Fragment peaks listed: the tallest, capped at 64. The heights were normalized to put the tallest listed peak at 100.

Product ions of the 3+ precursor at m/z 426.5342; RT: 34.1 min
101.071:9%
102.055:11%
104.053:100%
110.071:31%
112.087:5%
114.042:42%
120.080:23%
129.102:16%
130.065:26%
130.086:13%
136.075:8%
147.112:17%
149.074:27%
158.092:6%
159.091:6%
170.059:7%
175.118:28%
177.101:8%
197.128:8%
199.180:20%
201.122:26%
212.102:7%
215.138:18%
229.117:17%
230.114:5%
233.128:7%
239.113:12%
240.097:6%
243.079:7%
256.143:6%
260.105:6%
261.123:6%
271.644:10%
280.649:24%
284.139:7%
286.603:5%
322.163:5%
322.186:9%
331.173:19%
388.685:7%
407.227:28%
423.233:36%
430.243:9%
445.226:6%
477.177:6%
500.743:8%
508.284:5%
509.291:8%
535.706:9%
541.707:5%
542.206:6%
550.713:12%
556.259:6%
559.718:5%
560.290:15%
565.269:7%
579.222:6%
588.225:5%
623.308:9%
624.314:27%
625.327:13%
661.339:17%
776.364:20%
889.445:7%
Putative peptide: MQELDTHTFR
How sure: near certain, 99%
PTMs: none
Mass error: -4.9 ppm
Bond coverage: 8 of 9
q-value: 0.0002
Species: Nitrospira moscoviensis
Precursor neutral mass: 1276.581 Da
Stretches of unproven order: M1-Q2
Peaks accounted for: 101.071 (immonium Q), 102.055 (immonium E), 104.053 (immonium M), 110.071 (immonium H), 112.087 (immonium R-NH3), 120.080 (immonium F), 158.092 (y1-NH3), 175.118 (y1), 201.122 (LD-CO internal), 229.117 (LD internal), 239.113 (TH internal), 243.079 (b2-NH3), 260.105 (b2), 271.644 (y4-H2O++), 280.649 (y4++), 322.163 (y5-H2O++), 322.186 (y2), 331.173 (y5++), 388.685 (y6++), 423.233 (y3), 445.226 (y7++), 500.743 (y8-H2O++), 560.290 (y4), 565.269 (y9-NH3++), 661.339 (y5), 776.364 (y6), 889.445 (y7)

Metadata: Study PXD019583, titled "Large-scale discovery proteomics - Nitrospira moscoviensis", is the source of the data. The origin of the sample is Nitrospira moscoviensis. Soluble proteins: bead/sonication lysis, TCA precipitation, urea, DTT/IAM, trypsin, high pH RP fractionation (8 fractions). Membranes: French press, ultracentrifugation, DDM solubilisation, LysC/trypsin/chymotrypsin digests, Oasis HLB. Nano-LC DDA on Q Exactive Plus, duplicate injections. Recorded for this sample: run type: fraction series; strain: M-1; genome: NZ_CP011801.1; material: cells; medium: NOB mineral salts medium with nitrite; setting: membrane bioreactor, steady state; extract: soluble protein fraction, high pH reversed-phase fractionated; fraction: high pH fraction 3. Digestion was done with trypsin.